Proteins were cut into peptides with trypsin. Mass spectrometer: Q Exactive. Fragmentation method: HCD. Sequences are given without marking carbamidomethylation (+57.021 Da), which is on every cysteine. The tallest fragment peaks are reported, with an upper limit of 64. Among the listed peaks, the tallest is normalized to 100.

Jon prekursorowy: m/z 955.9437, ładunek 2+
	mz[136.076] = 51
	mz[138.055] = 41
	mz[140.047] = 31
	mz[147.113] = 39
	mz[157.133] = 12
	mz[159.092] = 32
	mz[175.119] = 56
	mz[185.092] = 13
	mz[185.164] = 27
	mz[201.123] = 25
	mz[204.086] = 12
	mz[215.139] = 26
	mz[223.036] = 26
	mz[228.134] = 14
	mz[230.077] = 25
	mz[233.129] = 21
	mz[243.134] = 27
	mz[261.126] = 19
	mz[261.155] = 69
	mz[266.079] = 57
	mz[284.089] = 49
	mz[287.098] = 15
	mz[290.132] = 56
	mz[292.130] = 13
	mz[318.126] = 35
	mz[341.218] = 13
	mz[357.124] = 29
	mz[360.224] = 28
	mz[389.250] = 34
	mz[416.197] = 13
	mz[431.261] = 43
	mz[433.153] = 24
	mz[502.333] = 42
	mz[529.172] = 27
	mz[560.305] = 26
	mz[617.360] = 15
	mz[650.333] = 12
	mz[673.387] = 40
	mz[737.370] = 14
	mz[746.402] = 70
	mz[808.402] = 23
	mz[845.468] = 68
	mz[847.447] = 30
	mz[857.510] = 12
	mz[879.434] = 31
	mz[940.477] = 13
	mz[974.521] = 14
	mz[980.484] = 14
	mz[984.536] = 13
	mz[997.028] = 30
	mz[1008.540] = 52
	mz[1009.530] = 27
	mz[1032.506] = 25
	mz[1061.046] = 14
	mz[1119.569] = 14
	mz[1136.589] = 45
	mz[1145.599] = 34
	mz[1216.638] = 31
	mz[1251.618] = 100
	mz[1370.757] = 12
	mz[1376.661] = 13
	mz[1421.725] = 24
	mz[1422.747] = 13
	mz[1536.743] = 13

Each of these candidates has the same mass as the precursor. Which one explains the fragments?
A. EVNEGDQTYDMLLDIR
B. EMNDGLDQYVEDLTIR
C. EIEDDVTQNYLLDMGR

B, i.e. EMNDGLDQYVEDLTIR. Ion types: b and y; matched: 1 for A, 11 for B and 2 for C.

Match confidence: confident, 99%
Assignments:
136.076  Y immonium
175.119  y1
287.098  int. NDG
357.124  b3-H2O
389.250  y3
502.333  y4
529.172  b5-H2O
617.360  y5
746.402  y6
845.468  y7
1008.540  y8
1119.569  y9-NH3
1136.589  y9
1251.618  y10
1421.725  y12
1536.743  y13
Probable co-eluting peptide: MWDTCACQAILEAVGGK (2+), giving y1 147.113, y3 261.155, b2 318.126, y4 360.224, y5 431.261, b3 433.153, y6 560.305, y7 673.387, y9 857.510, y11 1145.599, y12 1216.638, y13 1376.661